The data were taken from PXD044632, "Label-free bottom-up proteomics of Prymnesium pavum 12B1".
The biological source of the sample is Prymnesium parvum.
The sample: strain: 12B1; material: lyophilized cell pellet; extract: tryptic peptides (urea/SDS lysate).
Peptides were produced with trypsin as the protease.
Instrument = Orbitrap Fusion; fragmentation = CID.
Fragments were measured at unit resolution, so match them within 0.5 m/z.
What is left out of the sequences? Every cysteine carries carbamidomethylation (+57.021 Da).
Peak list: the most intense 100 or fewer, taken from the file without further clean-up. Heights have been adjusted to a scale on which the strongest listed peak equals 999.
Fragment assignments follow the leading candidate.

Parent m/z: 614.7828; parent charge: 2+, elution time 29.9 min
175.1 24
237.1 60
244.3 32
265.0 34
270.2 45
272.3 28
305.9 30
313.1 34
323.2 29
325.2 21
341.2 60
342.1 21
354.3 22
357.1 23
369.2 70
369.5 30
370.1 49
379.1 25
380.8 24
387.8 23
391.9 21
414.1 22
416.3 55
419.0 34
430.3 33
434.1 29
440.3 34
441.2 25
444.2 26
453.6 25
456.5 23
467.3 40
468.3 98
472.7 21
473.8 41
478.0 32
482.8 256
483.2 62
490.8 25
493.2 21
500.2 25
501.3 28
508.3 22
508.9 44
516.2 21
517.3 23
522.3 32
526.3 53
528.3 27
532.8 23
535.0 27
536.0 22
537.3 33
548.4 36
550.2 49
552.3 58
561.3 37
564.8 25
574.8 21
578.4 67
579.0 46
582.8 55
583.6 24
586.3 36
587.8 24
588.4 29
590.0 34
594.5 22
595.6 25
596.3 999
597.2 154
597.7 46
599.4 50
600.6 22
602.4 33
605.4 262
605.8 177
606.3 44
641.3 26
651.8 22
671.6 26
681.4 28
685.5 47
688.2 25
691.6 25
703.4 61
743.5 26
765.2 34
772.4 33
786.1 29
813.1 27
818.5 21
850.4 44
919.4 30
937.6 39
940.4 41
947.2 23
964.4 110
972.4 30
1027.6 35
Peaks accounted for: 175.1 (y1), 416.3 (y4), 588.4 (y6), 703.4 (y7), 850.4 (y8), 964.4 (y9), 482.8 (y9^2), 526.3 (b4), 641.3 (b5), 508.3 (b4-H2O), 605.4 (precursor-H2O^2)
Sequence: TYNM[Oxidation]DTAAAVR (prob. 98%)
Chemical formula: C50H81N15O19S
Bonds covered: 6 of 10
Order not fixed by the main ion series: T1-Y2, T6-A7, A8-V10